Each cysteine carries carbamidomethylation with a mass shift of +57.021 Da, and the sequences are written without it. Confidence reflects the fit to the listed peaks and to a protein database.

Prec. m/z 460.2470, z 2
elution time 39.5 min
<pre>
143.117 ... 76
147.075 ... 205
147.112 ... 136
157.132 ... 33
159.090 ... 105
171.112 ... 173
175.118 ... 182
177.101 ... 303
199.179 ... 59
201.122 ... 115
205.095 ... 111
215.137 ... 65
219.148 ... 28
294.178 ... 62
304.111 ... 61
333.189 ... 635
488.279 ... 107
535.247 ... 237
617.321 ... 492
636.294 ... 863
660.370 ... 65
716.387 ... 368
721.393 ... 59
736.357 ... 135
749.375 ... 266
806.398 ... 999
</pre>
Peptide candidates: {"LGITSDWK": 0.99}
Modified residues: none; Formula: C42H66N10O13; Theoretical neutral mass: 918.4811 Da; Matched intensity: 61%; Residues whose order the peaks leave open: S5-D6
Assignments: 143.117 [a2] | 147.112 [y1] | 159.090 [immonium W] | 171.112 [b2] | 215.137 [int(IT)] | 304.111 [int(TSD)] | 333.189 [y2] | 535.247 [y4] | 636.294 [y5] | 749.375 [y6] | 806.398 [y7]

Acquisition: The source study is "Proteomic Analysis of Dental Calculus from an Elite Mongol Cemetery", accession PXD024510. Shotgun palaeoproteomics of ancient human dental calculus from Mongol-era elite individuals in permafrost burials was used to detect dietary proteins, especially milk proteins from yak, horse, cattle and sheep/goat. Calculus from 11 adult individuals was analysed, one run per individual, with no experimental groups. The proteins underwent trypsin digestion.